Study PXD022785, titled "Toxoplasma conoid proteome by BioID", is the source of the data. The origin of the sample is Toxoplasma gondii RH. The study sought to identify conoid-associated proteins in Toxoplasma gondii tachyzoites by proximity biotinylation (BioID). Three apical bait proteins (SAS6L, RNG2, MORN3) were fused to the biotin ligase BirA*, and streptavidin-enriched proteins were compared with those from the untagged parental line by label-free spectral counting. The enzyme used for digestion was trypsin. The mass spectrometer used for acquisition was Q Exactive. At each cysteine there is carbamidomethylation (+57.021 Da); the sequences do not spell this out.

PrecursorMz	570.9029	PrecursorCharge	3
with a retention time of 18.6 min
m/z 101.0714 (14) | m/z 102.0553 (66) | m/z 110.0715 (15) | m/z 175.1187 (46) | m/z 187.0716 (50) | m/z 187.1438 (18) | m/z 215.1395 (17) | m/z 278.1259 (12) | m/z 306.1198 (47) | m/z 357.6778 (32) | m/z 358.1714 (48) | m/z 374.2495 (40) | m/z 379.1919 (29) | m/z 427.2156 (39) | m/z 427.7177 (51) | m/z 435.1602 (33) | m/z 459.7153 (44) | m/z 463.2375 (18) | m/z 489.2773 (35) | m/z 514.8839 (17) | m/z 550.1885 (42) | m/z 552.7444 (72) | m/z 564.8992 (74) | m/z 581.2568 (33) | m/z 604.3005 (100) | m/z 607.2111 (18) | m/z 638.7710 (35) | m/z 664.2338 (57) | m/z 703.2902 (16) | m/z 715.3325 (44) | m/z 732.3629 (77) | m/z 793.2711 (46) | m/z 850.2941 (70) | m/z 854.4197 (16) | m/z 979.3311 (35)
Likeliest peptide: [-17.0265]-QGHEDGGEGEQDDAKR
Estimated confidence: 99%
Formula: C66H99N23O31
Mass error: -0.5 ppm
Observed mass: 1709.687 Da
Order taken from the database: Q1-G2, A14-K15
Fragment annotation:
  175.1187 y1
  374.2495 y3
  489.2773 y4
  604.3005 y5
  732.3629 y6
  459.7153 y8 2+
  552.7444 y10 2+
  581.2568 y11 2+
  638.7710 y12 2+
  703.2902 y13 2+
  514.8839 y14 3+
  306.1198 b3
  435.1602 b4
  550.1885 b5
  607.2111 b6
  664.2338 b7
  793.2711 b8
  850.2941 b9
  979.3311 b10
  715.3325 y6-NH3
  357.6778 y6-H2O 2+
  358.1714 y6-NH3 2+
  278.1259 a3
  564.8992 prec-H2O 3+
  187.0716 int GE
  101.0714 imm. Q
  102.0553 imm. E
  110.0715 imm. H